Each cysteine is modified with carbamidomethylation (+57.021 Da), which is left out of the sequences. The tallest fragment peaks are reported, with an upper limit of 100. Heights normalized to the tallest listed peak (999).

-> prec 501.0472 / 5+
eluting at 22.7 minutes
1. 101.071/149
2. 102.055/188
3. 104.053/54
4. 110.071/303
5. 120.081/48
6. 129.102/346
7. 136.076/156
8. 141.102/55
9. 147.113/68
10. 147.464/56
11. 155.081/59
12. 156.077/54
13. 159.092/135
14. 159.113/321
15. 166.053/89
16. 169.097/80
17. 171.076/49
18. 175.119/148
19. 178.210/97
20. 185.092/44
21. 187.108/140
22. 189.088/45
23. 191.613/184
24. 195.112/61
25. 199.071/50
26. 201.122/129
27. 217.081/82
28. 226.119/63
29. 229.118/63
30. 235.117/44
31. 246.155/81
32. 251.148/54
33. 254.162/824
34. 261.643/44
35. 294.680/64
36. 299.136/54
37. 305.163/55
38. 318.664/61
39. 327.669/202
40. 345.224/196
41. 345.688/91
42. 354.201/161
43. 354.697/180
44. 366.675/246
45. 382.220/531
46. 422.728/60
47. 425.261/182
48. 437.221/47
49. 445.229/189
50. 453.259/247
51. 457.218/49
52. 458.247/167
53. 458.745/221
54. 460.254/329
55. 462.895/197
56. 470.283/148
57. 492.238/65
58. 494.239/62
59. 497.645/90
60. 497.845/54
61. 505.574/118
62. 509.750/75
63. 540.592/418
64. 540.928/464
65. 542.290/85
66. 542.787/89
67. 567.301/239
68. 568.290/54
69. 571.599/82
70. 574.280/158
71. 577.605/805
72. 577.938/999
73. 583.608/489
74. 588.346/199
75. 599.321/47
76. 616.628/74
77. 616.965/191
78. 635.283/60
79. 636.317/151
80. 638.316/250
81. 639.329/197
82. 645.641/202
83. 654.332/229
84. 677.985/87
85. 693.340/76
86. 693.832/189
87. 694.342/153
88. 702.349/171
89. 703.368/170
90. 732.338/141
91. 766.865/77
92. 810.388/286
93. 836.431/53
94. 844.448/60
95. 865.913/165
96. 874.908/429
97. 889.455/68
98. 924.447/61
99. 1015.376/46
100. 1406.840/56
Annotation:
m/z 101.071: imm. Q
m/z 102.055: imm. E
m/z 159.092: imm. W
m/z 159.113: internal-SV-CO
m/z 169.097: internal-SV-H2O
m/z 175.119: y(1)
m/z 187.108: internal-SV
m/z 189.088: internal-ES-CO
m/z 191.613: b(3)++
m/z 199.071: internal-ES-H2O
m/z 201.122: internal-VE-CO
m/z 217.081: internal-ES
m/z 226.119: internal-PQ
m/z 229.118: internal-VE
m/z 246.155: y(2)
m/z 254.162: b(2)
m/z 294.680: y(5)++
m/z 318.664: b(6)-H2O++
m/z 327.669: b(6)++
m/z 345.224: y(3)
m/z 382.220: b(3)
m/z 425.261: a(4)
m/z 445.229: y(7)++
m/z 453.259: b(4)
m/z 460.254: y(4)
m/z 497.645: precursor-NH3^5
m/z 497.845: precursor-NH3^5 iso1
m/z 509.750: y(8)++
m/z 540.592: y(13)+++
m/z 540.928: y(13)+++ iso1
m/z 567.301: b(5)
m/z 574.280: y(9)++
m/z 583.608: y(14)+++
m/z 588.346: y(5)
m/z 616.628: y(15)+++
m/z 636.317: b(6)-H2O
m/z 638.316: y(10)++
m/z 645.641: y(16)+++
m/z 654.332: b(6)
m/z 693.340: y(11)-H2O++
m/z 693.832: y(11)-NH3++
m/z 694.342: y(11)-NH3++ iso1
m/z 702.349: y(11)++
m/z 703.368: y(6)
m/z 766.865: y(12)++
m/z 810.388: y(13)++
m/z 865.913: y(14)-H2O++
m/z 874.908: y(14)++
m/z 889.455: y(7)
m/z 924.447: y(15)++
Possible sequences: {"RPQANSVESEQKEEWDKDVAR": "very high, 99%"}
Formula: C104H165N33O39
Theoretical neutral mass: 2500.1942 Da
Intensity explained: 59%
Observed mass: 2500.200 Da
Order not shown by the fragments: R1-P2

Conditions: Experimental condition: run type: standard; material: synthetic tryptic peptide pool. Measured on Orbitrap Fusion ETD (HCD). The peptides are synthetic standards.